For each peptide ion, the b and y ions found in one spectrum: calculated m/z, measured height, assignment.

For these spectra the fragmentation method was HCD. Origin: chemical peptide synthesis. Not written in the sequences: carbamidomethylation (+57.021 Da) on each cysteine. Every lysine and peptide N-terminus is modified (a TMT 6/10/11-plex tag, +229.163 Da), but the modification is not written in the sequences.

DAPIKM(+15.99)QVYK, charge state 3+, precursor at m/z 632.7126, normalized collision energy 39
345.197 <100%> = b1
376.276 <42%> = y1
416.234 <55%> = b2
492.318 <29%> = b5++
513.287 <8%> = b3
539.339 <41%> = y2
565.836 <4%> = b6++
626.371 <12%> = b4
629.865 <6%> = b7++
635.883 <2%> = y6++
638.407 <16%> = y3
679.399 <3%> = b8++
692.425 <1%> = y7++
740.952 <3%> = y8++
760.931 <2%> = b9++
766.466 <10%> = y4
776.470 <4%> = y9++
913.501 <1%> = y5
983.629 <2%> = b5

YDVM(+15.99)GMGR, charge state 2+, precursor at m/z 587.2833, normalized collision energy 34
175.119 <39%> = y1
232.140 <7%> = y2
363.181 <3%> = y3
393.234 <18%> = b1
420.202 <13%> = y4
508.260 <100%> = b2
567.238 <2%> = y5
607.329 <23%> = b3
666.306 <27%> = y6
754.364 <7%> = b4
781.333 <6%> = y7
811.386 <17%> = b5
942.426 <7%> = b6
999.448 <6%> = b7

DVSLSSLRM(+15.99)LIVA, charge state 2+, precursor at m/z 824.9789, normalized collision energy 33
189.123 <13%> = y2
302.207 <2%> = y3
345.197 <100%> = b1
444.266 <38%> = b2
531.298 <31%> = b3
544.319 <52%> = b8++
617.837 <8%> = b9++
644.382 <28%> = b4
674.379 <22%> = b10++
730.921 <50%> = b11++
731.414 <44%> = b5
780.455 <36%> = b12++
818.446 <22%> = b6
918.544 <2%> = y8
931.530 <11%> = b7
1005.576 <3%> = y9
1087.631 <2%> = b8
1118.660 <2%> = y10
1205.692 <6%> = y11
1304.761 <5%> = y12

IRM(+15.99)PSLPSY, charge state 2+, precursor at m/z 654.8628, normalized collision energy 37
182.081 <12%> = y1
269.113 <38%> = y2
343.254 <10%> = b1
366.166 <100%> = y3
372.225 <1%> = b4++
415.741 <13%> = b5++
472.283 <9%> = b6++
479.250 <5%> = y4
499.355 <14%> = b2
520.810 <3%> = b7++
564.326 <4%> = b8++
663.335 <4%> = y6
830.476 <4%> = b5
943.560 <10%> = b6

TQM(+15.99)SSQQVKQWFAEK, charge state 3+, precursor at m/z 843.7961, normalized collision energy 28
331.218 <39%> = b1
376.276 <88%> = y1
459.276 <26%> = b2
505.318 <40%> = y2
576.355 <70%> = y3
606.312 <11%> = b3
697.913 <65%> = y7++
723.424 <74%> = y4
746.913 <74%> = b9++
810.943 <100%> = b10++
875.506 <21%> = y10++
903.982 <46%> = b11++
909.503 <61%> = y5
919.022 <25%> = y11++
962.538 <26%> = y12++
977.516 <19%> = b12++
1013.035 <18%> = b13++
1037.562 <35%> = y6
1077.556 <28%> = b14++
1100.085 <16%> = y14++

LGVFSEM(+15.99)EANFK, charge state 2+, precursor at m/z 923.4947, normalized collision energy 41
343.254 <53%> = b1
376.276 <49%> = y1
400.276 <100%> = b2
499.344 <71%> = b3
523.344 <35%> = y2
637.387 <27%> = y3
646.413 <36%> = b4
708.424 <26%> = y4
733.445 <23%> = b5
837.467 <12%> = y5
862.487 <29%> = b6
1138.565 <2%> = b8

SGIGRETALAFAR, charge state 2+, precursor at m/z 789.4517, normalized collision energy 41
175.119 <100%> = y1
246.156 <9%> = y2
317.202 <16%> = b1
374.224 <20%> = b2
393.224 <10%> = y3
464.262 <7%> = y4
465.764 <3%> = b7++
487.308 <23%> = b3
501.283 <8%> = b8++
544.329 <13%> = b4
546.301 <3%> = y10++
557.825 <20%> = b9++
577.346 <4%> = y5
593.343 <28%> = b10++
631.354 <7%> = y12++
648.383 <8%> = y6
666.877 <17%> = b11++
700.430 <6%> = b5
702.396 <11%> = b12++
749.430 <15%> = y7
878.473 <10%> = y8
930.521 <3%> = b7
1001.558 <5%> = b8
1114.642 <3%> = b9
1185.679 <6%> = b10
1332.747 <5%> = b11

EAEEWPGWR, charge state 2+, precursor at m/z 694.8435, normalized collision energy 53
175.119 <67%> = y1
359.213 <100%> = b1
361.198 <6%> = y2
418.220 <4%> = y3
430.250 <64%> = b2
515.273 <17%> = y4
559.292 <73%> = b3
688.335 <27%> = b4
701.352 <4%> = y5
874.414 <1%> = b5